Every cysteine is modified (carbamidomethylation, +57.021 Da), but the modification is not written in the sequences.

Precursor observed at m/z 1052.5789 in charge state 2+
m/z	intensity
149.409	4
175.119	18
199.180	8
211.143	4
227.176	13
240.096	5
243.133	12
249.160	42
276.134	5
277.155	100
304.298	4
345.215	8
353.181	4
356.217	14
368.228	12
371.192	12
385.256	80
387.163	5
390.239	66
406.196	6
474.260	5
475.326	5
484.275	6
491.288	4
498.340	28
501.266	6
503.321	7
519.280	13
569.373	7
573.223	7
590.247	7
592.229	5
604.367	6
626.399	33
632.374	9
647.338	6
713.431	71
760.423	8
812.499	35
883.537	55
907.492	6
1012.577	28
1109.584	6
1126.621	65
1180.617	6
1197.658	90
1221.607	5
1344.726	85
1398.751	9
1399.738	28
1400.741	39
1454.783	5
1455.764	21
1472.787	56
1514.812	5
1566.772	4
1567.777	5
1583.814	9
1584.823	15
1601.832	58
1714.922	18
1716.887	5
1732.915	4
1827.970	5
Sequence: LYLLEQFANEAVSGALPLR 0.99
Mods: none | Elemental formula: C97H154N24O28 | Intensity explained: 85% | Bond coverage: 16 of 18 | Species: Toxoplasma gondii | Observed mass: 2103.143 Da | Order not shown by the fragments: L1-Y2, P17-L18
What each peak is: {"277.155": "b2", "1197.658": "y12", "1344.726": "y13", "385.256": "y3", "713.431": "y7", "390.239": "b3", "1126.621": "y11", "1601.832": "y15", "1472.787": "y14", "883.537": "y9", "249.160": "a2", "812.499": "y8", "626.399": "y6", "498.340": "y4", "1012.577": "y10", "1455.764": "y14-NH3", "175.119": "y1", "1714.922": "y16", "1584.823": "y15-H2O 13C", "356.217": "internal-LLE", "519.280": "internal-YLLE", "227.176": "internal-LL", "243.133": "internal-LE", "371.192": "internal-LEQ", "368.228": "y3-NH3", "1583.814": "y15-H2O", "760.423": "b6", "199.180": "internal-LL-CO", "569.373": "y5", "503.321": "b4", "907.492": "b7", "484.275": "internal-LLEQ", "1454.783": "y14-H2O", "475.326": "a4", "1221.607": "b10", "276.134": "internal-QF", "353.181": "internal-LEQ-H2O", "211.143": "internal-LP"}

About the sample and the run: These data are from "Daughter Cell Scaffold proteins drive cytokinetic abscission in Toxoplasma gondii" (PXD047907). The sample is from Toxoplasma gondii GT1. The sample: material: tachyzoites. The peptides result from digestion with trypsin. Instrument of acquisition: Q Exactive.